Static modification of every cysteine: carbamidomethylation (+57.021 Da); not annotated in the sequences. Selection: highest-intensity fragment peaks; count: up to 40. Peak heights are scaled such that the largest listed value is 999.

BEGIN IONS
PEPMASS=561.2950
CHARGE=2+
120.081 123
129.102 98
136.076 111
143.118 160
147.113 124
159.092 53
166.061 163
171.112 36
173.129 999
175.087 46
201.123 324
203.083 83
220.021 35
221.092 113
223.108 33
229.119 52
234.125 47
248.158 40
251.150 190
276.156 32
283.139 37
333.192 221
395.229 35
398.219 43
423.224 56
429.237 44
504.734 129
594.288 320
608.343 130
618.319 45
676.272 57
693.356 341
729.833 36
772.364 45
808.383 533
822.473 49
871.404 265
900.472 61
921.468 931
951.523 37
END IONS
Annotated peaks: y1 (147.113), y2 (276.156), y3 (423.224), y5 (594.288), y6 (693.356), y7 (808.383), y8 (921.468), b2 (201.123), b4 (429.237), y1-H2O (129.102), a2 (173.129), LD internal (229.119), F immonium (120.081)
What it could be: {"SILDVGNFEK": 0.99}
Modifications: none
Precursor error: -0.9 ppm
Explained intensity: 63%
Peptide ends: one end was not made by the enzyme
Order not shown by the fragments: S1-I2, G6-N7

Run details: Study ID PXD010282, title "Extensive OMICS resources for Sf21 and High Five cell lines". Species listed for the study: Spodoptera frugiperda and Trichoplusia ni. Conditions of this sample: strain: High Five; material: cells; extract: tryptic peptides, high pH reversed-phase prefractionated; method: MaxQuant Andromeda peak list, HCD FTMS. The digestion used trypsin. Fragments with a clear isotope pattern were recalculated as singly charged ions.